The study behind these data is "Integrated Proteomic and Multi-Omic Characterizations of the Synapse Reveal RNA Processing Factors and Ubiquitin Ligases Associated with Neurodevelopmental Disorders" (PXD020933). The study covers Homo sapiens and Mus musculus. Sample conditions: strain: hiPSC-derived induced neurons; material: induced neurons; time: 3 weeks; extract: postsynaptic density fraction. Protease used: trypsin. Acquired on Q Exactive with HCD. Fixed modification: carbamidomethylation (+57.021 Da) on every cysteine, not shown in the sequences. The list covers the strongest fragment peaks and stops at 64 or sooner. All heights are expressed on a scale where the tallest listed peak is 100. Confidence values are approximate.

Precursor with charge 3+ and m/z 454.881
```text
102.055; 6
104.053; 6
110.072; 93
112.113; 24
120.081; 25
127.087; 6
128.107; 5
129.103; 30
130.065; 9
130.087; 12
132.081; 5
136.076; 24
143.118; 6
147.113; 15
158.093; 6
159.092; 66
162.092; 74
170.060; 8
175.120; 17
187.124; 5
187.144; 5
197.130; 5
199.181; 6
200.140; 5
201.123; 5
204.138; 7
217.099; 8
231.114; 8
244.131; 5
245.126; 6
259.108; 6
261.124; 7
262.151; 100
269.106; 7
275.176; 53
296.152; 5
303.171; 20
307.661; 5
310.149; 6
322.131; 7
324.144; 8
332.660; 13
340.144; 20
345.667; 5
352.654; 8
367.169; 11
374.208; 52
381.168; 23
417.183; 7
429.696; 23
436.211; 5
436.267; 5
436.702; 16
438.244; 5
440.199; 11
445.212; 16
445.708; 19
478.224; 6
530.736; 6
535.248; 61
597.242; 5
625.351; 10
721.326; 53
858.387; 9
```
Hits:
* (+26.02)-IYAMHWGTDSR: probable, 90%
Mods: an acetaldehyde adduct on the N-terminus; Bonds covered: 8 of 10; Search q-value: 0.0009; Observed mass: 1361.621 Da
Annotated peaks:
104.053,imm(M)
110.072,imm(H)
112.113,a1
136.076,imm(Y)
158.093,y1-NH3
159.092,imm(W)
175.120,y1
245.126,y2-NH3
262.151,y2
269.106,internal MH
275.176,a2
296.152,internal HW-CO
303.171,b2
324.144,internal HW
340.144,internal AMH
352.654,y6-NH3++
374.208,b3
381.168,internal HWG
429.696,y7++
478.224,y4
530.736,y9++
535.248,y5
721.326,y6
858.387,y7